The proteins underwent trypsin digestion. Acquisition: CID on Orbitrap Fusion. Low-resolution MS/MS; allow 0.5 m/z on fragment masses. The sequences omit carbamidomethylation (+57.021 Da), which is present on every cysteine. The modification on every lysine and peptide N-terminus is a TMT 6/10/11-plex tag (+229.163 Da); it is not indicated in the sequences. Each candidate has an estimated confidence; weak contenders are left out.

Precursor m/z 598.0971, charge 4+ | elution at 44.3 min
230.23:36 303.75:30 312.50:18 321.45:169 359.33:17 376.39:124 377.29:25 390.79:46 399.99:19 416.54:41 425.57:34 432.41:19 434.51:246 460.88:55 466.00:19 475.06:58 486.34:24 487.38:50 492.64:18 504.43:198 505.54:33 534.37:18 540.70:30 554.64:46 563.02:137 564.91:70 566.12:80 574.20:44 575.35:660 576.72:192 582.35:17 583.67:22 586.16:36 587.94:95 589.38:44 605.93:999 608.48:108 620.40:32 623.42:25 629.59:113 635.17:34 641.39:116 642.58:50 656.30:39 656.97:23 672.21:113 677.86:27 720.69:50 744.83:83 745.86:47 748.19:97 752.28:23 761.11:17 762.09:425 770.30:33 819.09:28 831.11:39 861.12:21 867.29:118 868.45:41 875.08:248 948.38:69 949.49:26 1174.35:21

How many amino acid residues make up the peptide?
15 amino acid residues.

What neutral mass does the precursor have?
Computed: 2388.359 Da. Method: (m/z − 1.00728) × 4.

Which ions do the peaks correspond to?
{"376.39": "y(1) +K", "504.43": "y(2) +Q", "641.39": "y(3) +H", "321.45": "y(3)++", "867.29": "y(5) +PE", "434.51": "y(5)++", "587.94": "y(8)++ +PPL", "605.93": "y(12)+++", "575.35": "b(3) +ETD", "564.91": "b(6)++ +PVK", "608.48": "b(7)++ +S", "656.97": "b(8)++ +P", "762.09": "b(10)++ +PL", "875.08": "b(12)++ +PE", "629.59": "b(13)+++ +H", "486.34": "y(2)-H2O", "487.38": "y(2)-NH3", "672.21": "b(4) or b(14)+++", "377.29": "y(1) M+1", "505.54": "y(2) M+1", "642.58": "y(3) M+1", "868.45": "y(5) M+1"}

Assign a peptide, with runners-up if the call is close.
ETDPVKSPPLPEHQK (99%)

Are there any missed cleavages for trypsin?
n = 1; after K6.

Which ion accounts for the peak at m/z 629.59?
The annotation at m/z 629.59 is b(13)+++, which stands for the first 13 residues (ETDPVKSPPLPEH), charge 3+.